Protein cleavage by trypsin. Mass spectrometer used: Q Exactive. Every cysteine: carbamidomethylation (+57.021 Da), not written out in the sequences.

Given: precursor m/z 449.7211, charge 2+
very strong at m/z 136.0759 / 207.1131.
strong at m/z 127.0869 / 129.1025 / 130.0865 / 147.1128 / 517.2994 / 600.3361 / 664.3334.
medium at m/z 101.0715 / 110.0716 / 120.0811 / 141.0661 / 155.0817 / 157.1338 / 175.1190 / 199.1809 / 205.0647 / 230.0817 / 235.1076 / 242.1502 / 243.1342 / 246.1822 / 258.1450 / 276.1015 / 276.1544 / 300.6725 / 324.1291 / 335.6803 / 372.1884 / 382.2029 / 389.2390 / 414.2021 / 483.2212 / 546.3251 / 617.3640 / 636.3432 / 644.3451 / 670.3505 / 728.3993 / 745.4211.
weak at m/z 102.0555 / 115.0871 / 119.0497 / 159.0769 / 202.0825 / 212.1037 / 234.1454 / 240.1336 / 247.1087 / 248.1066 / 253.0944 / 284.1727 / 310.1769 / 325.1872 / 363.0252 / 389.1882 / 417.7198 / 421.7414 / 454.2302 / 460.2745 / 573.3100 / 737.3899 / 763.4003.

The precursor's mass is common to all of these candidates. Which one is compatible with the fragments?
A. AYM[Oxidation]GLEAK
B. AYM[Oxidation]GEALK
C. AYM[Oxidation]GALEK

Choose C, AYM[Oxidation]GALEK. Ion matches (b and y): 6 for A, 6 for B and 8 for C.

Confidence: 99%
Fragment assignments: immonium E at 102.0555, y1-H2O at 129.1025, y1-NH3 at 130.0865, immonium Y at 136.0759, y1 at 147.1128, int(M[Oxidation]G) at 205.0647, a2 at 207.1131, b2 at 235.1076, int(GAL) at 242.1502, int(LE) at 243.1342, y2-H2O at 258.1450, int(M[Oxidation]GA) at 276.1015, y2 at 276.1544, y7-CH4SO^2+ at 382.2029, int(M[Oxidation]GAL) at 389.1882, y3 at 389.2390, y7^2+ at 414.2021, prec-CH4SO^2+ at 417.7198, y4 at 460.2745, y5 at 517.2994, y6-CH4SO at 600.3361, y6 at 664.3334, y7-CH4SO at 763.4003